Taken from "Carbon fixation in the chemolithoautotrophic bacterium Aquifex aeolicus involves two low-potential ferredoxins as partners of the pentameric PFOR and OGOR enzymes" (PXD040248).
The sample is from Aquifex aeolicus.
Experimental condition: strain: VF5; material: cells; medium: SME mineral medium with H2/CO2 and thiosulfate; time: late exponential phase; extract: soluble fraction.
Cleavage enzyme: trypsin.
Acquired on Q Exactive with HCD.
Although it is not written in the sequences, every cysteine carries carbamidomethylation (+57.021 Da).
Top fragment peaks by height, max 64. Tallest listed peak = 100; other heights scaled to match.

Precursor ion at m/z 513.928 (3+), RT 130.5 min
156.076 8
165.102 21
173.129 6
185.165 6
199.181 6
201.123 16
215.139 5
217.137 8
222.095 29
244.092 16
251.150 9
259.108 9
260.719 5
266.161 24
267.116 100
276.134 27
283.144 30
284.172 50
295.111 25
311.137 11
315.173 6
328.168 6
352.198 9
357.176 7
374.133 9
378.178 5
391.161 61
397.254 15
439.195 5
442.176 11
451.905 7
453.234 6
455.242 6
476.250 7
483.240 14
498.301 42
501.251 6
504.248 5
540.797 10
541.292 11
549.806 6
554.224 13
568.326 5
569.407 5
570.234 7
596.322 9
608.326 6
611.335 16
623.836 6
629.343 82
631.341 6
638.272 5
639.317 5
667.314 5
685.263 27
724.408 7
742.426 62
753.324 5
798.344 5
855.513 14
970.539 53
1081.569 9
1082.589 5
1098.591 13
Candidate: MYFQDIIMTLHK
Certainty: 0.99
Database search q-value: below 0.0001
From protein: Glycine--tRNA ligase alpha subunit (glyQ, O67081)
Protein positions: 1-12
Assignments:
m/z 284.172: y2
m/z 397.254: y3
m/z 498.301: y4
m/z 629.343: y5
m/z 315.173: y5^2
m/z 742.426: y6
m/z 855.513: y7
m/z 970.539: y8
m/z 1098.591: y9
m/z 549.806: y9^2
m/z 295.111: b2
m/z 442.176: b3
m/z 570.234: b4
m/z 685.263: b5
m/z 798.344: b6
m/z 266.161: y2-H2O
m/z 611.335: y5-H2O
m/z 724.408: y6-H2O
m/z 1081.569: y9-NH3
m/z 540.797: y9-H2O^2
m/z 541.292: y9-NH3^2
m/z 267.116: a2
m/z 215.139: internal TL
m/z 244.092: internal QD
m/z 251.150: internal LH
m/z 276.134: internal FQ
m/z 283.144: internal YF-CO
m/z 311.137: internal YF
m/z 352.198: internal TLH
m/z 357.176: internal QDI
m/z 391.161: internal FQD
m/z 439.195: internal YFQ
m/z 483.240: internal MTLH
m/z 504.248: internal FQDI
m/z 554.224: internal YFQD